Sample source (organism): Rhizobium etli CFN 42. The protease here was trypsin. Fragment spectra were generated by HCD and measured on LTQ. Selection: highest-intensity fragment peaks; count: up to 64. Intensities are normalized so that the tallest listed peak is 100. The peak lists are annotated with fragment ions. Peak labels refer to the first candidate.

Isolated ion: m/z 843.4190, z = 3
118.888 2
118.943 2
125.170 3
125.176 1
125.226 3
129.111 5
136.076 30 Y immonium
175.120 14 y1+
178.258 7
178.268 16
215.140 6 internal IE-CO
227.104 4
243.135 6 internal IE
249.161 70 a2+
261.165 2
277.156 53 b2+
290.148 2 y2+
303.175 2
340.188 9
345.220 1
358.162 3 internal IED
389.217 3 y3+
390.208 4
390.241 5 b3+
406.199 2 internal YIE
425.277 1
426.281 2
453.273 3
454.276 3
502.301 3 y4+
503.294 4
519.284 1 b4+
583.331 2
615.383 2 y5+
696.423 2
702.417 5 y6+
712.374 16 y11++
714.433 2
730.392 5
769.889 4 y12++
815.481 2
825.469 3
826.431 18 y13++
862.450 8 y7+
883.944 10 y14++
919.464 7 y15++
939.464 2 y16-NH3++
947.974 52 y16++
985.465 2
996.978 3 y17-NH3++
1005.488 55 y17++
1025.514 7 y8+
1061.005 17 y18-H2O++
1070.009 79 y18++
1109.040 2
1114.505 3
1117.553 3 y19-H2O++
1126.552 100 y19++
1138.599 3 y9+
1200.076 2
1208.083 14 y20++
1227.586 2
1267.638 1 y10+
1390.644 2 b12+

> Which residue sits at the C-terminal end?
That is arginine (R).

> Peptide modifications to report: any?
Yes, the following: carbamidomethylation on C15.

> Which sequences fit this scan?
LYIEDGADIDRELYC(cam)SLLVDR (99%)